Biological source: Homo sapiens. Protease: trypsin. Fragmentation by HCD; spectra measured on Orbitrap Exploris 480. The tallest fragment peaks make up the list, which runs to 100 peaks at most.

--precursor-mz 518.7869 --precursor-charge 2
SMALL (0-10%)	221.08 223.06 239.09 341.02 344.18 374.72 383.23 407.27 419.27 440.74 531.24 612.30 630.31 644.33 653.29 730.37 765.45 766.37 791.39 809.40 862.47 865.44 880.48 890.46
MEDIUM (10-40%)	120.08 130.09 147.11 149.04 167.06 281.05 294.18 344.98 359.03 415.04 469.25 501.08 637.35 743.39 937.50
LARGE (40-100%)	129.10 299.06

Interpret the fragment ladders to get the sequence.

The precursor sits at m/z 518.7869 with charge 2+, so the neutral mass is 1035.559 Da.

y series (read from the C-terminus; start 19.018, water plus a proton):
y1 147.11: +128.09 = K
y2 294.18: +147.07 = F
y3 407.27: +113.09 = L/I
y5 637.35: +230.08 = a gap that fits E + T (order open)
y6 765.45: +128.10 = K
y7 880.48: +115.03 = D
y8 937.50: +57.02 = G
Subtract the last y ion from the whole peptide (MH+): 99.07 = V

The b series goes from the N-terminus, and its starting value is a proton (1.007):
b ion 630.31: +629.30 = a gap that this step does not resolve
b ion 743.39: +113.08 = L/I
b ion 890.46: +147.07 = F
Delta mass, final b ion to full peptide (MH+ minus water): 128.10 = K

These singly charged ions give only part of the sequence: VGDK<230.08>LFK. Each L may be isoleucine.

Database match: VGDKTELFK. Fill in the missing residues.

230.08 Da is TE, whose residues add up to 230.090.
Peptide mass: 1035.560 Da (calculated).

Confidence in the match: near certain
Identified fragments:
| m/z | ion |
|---|---|
| 147.11 | y1 |
| 294.18 | y2 |
| 407.27 | y3 |
| 637.35 | y5 |
| 765.45 | y6 |
| 383.23 | y6^2+ |
| 880.48 | y7 |
| 440.74 | y7^2+ |
| 937.50 | y8 |
| 469.25 | y8^2+ |
| 630.31 | b6 |
| 743.39 | b7 |
| 890.46 | b8 |
| 130.09 | y1-NH3 |
| 374.72 | y6-NH3^2+ |
| 862.47 | y7-H2O |
| 612.30 | b6-H2O |
| 129.10 | a2 |
| 344.18 | int. TEL |
| 120.08 | immonium F |